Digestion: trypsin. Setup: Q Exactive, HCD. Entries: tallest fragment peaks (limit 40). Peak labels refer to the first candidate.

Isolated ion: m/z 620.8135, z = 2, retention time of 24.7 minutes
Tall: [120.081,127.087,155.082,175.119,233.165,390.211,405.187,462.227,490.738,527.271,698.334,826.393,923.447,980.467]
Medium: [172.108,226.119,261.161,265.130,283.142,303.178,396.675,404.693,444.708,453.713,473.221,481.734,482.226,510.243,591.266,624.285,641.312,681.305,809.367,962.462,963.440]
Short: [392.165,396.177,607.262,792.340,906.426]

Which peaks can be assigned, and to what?
y1 +R 175.119
y2 +Q 303.178
y3 +S 390.211
y4 +H 527.271
y5 +N 641.312
y6 +G 698.334
y7 +Q 826.393
y8 +P 923.447
y8^2+ 462.227
y9 +G 980.467
y9^2+ 490.738
b2 +FI 261.161
y4-17 510.243
y5-17 624.285
y6-17 681.305
y7-17 809.367
y7-18^2+ 404.693
y7-17^2+ 405.187
y8-17 906.426
y8-17^2+ 453.713
y9-18 962.462
y9-17 963.440
y9-18^2+ 481.734
y9-17^2+ 482.226
a2 233.165
GP-28 internal 127.087
GP internal 155.082
PQ internal 226.119
GPQ internal 283.142
immonium F 120.081

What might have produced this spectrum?
FIGPQGNHSQR [confident]

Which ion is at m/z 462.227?
m/z 462.227 represents y8^2+, namely the last 8 residues (PQGNHSQR), charge 2+.

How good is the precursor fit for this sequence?
Using the theoretical m/z of 620.8127, one obtains an error of +1.3 ppm.